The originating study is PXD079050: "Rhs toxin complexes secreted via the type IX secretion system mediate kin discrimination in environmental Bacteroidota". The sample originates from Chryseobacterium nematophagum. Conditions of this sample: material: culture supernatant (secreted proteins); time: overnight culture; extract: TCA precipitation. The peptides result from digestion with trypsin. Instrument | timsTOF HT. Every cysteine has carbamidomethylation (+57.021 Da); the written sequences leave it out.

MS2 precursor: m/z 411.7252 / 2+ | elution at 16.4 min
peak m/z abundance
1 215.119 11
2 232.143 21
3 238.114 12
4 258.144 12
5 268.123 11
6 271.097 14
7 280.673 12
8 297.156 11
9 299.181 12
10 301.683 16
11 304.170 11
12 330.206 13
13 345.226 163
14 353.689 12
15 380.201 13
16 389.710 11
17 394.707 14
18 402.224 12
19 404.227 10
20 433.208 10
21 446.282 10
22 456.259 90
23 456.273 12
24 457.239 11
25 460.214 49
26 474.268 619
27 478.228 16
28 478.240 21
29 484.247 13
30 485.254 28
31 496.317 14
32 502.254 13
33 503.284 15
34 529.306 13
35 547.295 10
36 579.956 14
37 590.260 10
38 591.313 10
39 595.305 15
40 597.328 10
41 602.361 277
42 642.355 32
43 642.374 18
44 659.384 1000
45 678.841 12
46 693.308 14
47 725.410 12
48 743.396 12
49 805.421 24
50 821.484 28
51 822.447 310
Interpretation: YGKEIGR
Est. probability: 99%
Modified residues: none
Calculated monoisotopic mass: 821.4396 Da
Intensity explained: 84%
Observed mass: 821.436 Da
Residues the ladder does not order: G6-R7
Peak identities:
y2+: 232.143
y3+: 345.226
y4+: 474.268
y5+: 602.361
y5++: 301.683
y6+: 659.384
b4+: 478.228
b5+: 591.313
y4-H2O+: 456.259
y4-NH3+: 457.239
y6-NH3+: 642.355
b4-H2O+: 460.214
precursor+: 822.447
KE internal: 258.144